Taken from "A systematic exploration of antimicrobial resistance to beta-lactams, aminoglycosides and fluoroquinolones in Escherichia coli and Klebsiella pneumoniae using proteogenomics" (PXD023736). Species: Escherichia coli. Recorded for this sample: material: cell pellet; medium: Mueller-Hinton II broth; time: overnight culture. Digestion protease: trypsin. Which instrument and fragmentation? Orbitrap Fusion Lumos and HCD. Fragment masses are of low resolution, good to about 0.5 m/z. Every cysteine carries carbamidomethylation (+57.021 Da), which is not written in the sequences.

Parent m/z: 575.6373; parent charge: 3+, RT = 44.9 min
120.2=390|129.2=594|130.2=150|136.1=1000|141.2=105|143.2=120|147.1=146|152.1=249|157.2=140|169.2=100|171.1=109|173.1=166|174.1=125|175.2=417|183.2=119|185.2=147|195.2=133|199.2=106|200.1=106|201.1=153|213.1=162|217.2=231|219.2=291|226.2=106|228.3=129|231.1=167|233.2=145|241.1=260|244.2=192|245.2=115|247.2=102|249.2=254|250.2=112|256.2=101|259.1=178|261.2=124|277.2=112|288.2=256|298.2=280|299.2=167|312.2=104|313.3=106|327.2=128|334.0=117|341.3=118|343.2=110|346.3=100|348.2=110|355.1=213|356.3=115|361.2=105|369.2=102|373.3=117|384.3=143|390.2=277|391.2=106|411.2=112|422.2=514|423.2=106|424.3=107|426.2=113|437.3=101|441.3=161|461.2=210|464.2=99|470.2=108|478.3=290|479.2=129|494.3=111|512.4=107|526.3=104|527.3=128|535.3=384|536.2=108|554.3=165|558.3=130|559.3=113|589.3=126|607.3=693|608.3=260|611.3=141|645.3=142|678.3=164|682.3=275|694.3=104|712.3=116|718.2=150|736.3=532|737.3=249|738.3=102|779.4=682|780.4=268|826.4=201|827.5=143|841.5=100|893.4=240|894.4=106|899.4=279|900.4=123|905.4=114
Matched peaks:
m/z 175.2: y1 +R
m/z 288.2: y2 +L
m/z 478.3: y3 +W[+3.9949]
m/z 607.3: y4 +E
m/z 736.3: y5 +E
m/z 899.4: y6 +Y
m/z 143.2: b3 2+ +KVG
m/z 384.3: b4 +V
m/z 441.3: b5 +G
m/z 554.3: b6 +L
m/z 611.3: b7 +G
m/z 826.4: b9 +TN
m/z 461.2: y3-NH3
m/z 589.3: y4-H2O
m/z 424.3: b5-NH3
m/z 136.1: imm Y
m/z 608.3: y4 M+1
m/z 737.3: y5 M+1
m/z 900.4: y6 M+1
ID: KVGVGLGTNYEEW[+3.9949]LR, probability 90%
Molecular formula: C77H121N21O24 | Error: +0.4 ppm | Matched intensity: 29% | From protein: L-cystine-binding protein TcyJ (tcyJ, P0AEM9) | Residues: 151-165 | Residues the ladder does not order: K1-G3, T8-N9